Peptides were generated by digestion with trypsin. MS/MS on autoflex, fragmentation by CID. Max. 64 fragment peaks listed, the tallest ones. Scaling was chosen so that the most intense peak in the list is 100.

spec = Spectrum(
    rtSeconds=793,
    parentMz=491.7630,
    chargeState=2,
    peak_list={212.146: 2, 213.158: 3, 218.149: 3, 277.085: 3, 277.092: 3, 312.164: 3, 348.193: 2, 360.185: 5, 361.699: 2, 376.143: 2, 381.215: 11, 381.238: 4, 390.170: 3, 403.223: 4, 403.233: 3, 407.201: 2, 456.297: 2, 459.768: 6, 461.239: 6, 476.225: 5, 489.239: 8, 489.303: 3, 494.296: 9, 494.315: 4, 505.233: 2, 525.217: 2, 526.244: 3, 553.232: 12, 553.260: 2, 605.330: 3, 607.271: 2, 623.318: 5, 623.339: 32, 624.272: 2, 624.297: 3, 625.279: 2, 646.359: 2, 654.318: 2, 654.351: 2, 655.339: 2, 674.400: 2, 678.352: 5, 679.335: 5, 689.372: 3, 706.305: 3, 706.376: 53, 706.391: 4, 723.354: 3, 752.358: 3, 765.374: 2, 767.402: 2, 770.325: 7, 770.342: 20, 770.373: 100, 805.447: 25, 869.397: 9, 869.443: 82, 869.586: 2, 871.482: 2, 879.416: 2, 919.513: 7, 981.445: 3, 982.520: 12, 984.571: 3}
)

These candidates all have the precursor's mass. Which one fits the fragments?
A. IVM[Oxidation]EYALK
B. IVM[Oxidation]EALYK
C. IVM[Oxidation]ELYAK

The answer is C.

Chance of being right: 99%
Ion assignments: y6 at 770.373; y7 at 869.443; y6-CH4SO at 706.376; y5 at 623.339; y7-CH4SO at 805.447; internal-M[Oxidation]ELY at 553.232; parent at 982.520; y3 at 381.215; y4 at 494.296; b4 at 489.239; a4 at 461.239; parent-CH4SO^2+ at 459.768; b2 at 213.158; y6-H2O at 752.358; internal-M[Oxidation]E at 277.085; internal-M[Oxidation]EL at 390.170; y5-H2O at 605.330; y2 at 218.149; b6 at 765.374; internal-LYA at 348.193